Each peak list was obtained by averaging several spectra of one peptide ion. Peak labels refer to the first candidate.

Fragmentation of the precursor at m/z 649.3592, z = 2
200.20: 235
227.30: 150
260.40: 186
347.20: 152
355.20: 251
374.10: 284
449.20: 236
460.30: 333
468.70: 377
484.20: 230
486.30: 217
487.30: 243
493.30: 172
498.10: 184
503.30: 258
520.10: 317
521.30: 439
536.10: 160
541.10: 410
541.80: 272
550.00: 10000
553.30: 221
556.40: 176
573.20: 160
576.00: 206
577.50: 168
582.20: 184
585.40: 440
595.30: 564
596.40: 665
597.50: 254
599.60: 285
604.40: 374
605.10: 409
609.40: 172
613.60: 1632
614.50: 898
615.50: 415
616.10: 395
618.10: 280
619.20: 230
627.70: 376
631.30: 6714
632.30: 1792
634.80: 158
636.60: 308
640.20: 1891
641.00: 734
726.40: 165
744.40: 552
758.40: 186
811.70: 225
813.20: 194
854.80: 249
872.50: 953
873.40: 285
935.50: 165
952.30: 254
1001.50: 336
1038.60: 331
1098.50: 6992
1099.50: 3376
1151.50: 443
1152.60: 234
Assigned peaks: [(550.00, "y9++"), (1098.50, "y9"), (1099.50, "y9 isotope"), (640.20, "p-H2O++"), (613.60, "y10++"), (872.50, "y7"), (744.40, "y6"), (1151.50, "b10"), (1001.50, "y8"), (1038.60, "b9"), (873.40, "y7 isotope"), (355.20, "y3-H2O"), (487.30, "y4"), (200.20, "b2"), (1152.60, "b10 isotope"), (726.40, "y6-H2O")]
Rank 1: AKPEQEQNLLK
Confidence: 0.99
Modifications: none
Theoretical neutral mass: 1296.7038 Da
Explained intensity: 56%
Cleavages seen: 8 of 10
Taxon: Schizosaccharomyces pombe

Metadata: The biological material was derived from Schizosaccharomyces pombe. Ions fragmented via CID. MS2 resolution: low (0.5 m/z tolerance).